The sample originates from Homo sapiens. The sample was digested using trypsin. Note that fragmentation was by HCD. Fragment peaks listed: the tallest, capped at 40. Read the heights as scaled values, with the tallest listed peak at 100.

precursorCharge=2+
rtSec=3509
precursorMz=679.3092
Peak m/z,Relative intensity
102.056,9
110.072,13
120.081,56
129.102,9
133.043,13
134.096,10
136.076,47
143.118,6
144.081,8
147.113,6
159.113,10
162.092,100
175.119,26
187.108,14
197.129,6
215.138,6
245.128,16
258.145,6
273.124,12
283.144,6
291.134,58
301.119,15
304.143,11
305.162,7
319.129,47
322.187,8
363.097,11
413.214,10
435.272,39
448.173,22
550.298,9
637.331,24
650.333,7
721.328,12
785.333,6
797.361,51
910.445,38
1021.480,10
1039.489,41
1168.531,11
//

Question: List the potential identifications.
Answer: (+42.01)-FEELC(+57.02)SDLFR
Posterior probability: 0.99
Lower-ranked matches: none found

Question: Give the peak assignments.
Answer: 102.06 (imm(E)), 120.08 (imm(F)), 133.04 (imm(C(cam))), 162.09 (a1), 175.12 (y1), 291.13 (a2), 301.12 (b2-H2O), 305.16 (y2-NH3), 319.13 (b2), 322.19 (y2), 363.10 (int(C(+57.02)SD)), 435.27 (y3), 448.17 (b3), 550.30 (y4), 637.33 (y5), 797.36 (y6), 910.45 (y7), 1021.48 (y8-H2O), 1039.49 (y8), 1168.53 (y9)